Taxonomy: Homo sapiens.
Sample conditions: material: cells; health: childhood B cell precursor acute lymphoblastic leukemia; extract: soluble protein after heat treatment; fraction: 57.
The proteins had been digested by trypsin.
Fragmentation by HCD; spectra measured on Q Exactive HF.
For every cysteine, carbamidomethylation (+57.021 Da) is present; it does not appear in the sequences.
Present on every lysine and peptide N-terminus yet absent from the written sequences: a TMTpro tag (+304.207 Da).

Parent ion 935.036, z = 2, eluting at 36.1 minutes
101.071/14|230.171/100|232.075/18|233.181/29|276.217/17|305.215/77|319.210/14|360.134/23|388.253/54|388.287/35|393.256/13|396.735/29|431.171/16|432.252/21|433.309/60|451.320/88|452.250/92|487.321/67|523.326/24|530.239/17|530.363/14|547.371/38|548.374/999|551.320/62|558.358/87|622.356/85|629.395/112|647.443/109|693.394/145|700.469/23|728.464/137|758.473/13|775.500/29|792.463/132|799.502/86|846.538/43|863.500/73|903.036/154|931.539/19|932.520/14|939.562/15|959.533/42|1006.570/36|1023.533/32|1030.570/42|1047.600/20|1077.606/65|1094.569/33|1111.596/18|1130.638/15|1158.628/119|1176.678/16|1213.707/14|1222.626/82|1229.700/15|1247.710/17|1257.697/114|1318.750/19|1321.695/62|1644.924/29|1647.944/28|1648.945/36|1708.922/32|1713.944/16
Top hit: M(+15.99)VAAVACAQVPK 99%
Mods: oxidation on M1
Calculated mass: 1868.0509 Da
Intensity explained: 84%
Backbone bonds with an ion: 11 of 11
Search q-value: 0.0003
Taxon: Homo sapiens
Measured neutral mass: 1868.057 Da
Order not shown by the fragments: none
Assignments: 101.07: imm(Q) | 232.08: AC internal | 305.22: cleaved tag | 360.13: CAQ internal | 431.17: ACAQ internal | 433.31: y1-18 | 451.32: y1 | 452.25: b1 | 487.32: b2-64 | 523.33: a2 | 530.36: y2-18 | 548.37: y2 | 551.32: b2 | 558.36: b3-64 | 622.36: b3 | 629.40: b4-64 | 647.44: y3 | 693.39: b4 | 728.46: b5-64 | 758.47: y4-17 | 775.50: y4 | 792.46: b5 | 799.50: b6-64 | 846.54: y5 | 863.50: b6 | 903.04: precursor-64^2 | 959.53: b7-64 | 1006.57: y6 | 1023.53: b7 | 1030.57: b8-64 | 1077.61: y7 | 1094.57: b8 | 1158.63: b9-64 | 1176.68: y8 | 1222.63: b9 | 1247.71: y9 | 1257.70: b10-64 | 1318.75: y10 | 1321.70: b10